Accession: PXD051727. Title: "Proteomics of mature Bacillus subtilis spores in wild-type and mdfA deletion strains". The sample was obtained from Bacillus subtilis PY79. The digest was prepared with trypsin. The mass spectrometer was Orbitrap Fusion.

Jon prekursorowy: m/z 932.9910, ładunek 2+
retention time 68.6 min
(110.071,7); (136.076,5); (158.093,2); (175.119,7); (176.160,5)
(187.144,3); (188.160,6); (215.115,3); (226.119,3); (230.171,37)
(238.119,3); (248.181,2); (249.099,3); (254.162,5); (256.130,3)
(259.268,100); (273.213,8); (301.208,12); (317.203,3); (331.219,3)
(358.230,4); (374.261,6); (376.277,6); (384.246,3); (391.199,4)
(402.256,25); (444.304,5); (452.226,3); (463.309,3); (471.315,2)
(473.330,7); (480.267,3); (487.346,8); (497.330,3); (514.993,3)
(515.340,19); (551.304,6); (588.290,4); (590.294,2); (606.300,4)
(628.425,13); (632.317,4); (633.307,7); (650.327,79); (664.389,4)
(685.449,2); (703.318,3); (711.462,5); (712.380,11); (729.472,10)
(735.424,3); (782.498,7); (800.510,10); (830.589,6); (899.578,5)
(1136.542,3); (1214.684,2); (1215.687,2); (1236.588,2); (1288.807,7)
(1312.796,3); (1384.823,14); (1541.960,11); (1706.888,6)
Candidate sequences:
1. [+229.1629]-ATILTAVAEDPTGYGR isolated at M+1 (0.90)
Chemical formula: C79[13C]4H135N20[15N]O27 | Theoretical neutral mass: 1862.9941 Da | Cleavages seen: 10 of 15 | Measured neutral mass: 1863.967 Da (M+1 peak)
Interpreted peaks: 136.076 -> immonium Y, 158.093 -> y1-NH3+, 175.119 -> y1+, 215.115 -> y2-NH3+, 230.171 -> tag ion, 238.119 -> int(PTG-H2O), 256.130 -> int(PTG), 273.213 -> a1+, 301.208 -> b1+, 374.261 -> a2+, 384.246 -> b2-H2O+, 402.256 -> b2+, 452.226 -> y4+, 487.346 -> a3+, 497.330 -> b3-H2O+, 515.340 -> b3+, 628.425 -> b4+, 632.317 -> y6-H2O+, 633.307 -> y6-NH3+, 650.327 -> y6+, 711.462 -> b5-H2O+, 729.472 -> b5+, 782.498 -> b6-H2O+, 800.510 -> b6+, 899.578 -> b7+, 1214.684 -> b10+, 1215.687 -> b10+ M+1, 1236.588 -> y12+